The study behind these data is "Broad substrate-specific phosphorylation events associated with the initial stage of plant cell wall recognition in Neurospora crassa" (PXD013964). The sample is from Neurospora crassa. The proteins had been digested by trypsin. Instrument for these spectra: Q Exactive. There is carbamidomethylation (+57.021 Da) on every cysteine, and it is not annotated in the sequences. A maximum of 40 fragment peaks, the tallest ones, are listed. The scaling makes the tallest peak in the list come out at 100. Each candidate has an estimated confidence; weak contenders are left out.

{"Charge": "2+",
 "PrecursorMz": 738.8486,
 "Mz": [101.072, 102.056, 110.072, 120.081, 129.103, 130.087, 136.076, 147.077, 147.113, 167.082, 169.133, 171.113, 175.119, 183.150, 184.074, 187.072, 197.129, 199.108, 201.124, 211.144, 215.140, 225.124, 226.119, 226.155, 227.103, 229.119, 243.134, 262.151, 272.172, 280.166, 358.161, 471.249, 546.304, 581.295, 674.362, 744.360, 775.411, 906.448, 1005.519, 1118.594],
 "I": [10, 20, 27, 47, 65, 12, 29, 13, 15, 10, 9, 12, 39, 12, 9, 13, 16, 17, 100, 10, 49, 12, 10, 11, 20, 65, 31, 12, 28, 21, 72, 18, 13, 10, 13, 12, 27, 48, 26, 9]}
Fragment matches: y1 +K (147.113), y5 (581.295), y6 +Y (744.360), b2 +EL (243.134), y1-18 (129.103), y1-17 (130.087), b2-18 (225.124), a1 (102.056), a2 (215.140), Imm-F (120.081), Imm-Y (136.076)
Proposed peptide: ELTPEYYGFTEK
Estimated probability: 90%
Molecular formula: C69H97N13O23; Calculated mass: 1475.6820 Da; Precursor error: +0.4 ppm; Bonds covered: 4 of 11; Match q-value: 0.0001; Protein's organism: Neurospora crassa; Observed mass: 1475.683 Da; Stretches of unproven order: E1-L2, T3-Y6, G8-E11